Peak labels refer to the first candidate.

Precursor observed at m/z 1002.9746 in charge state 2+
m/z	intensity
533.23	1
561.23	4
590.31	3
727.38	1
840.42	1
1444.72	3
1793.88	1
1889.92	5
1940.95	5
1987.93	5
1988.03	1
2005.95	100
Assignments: a5+ at 533.23, b5+ at 561.23, y7+ at 840.42, y12+ at 1444.72, y16+ at 1889.92
Match: DPNAYPQEHLYVM[Oxidation]VNAK
Probability correct: 60%

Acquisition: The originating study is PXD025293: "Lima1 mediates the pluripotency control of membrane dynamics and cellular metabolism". The analysed material came from Mus musculus. Recorded for this sample: treatment: proximity-dependent biotinylation of Lima1 interactors; extract: anti-biotin antibody enrichment of biotinylated peptides. The proteins were cleaved with trypsin. Instrument | timsTOF Pro. The software merged each recognised isotope cluster into one peak at charge 1.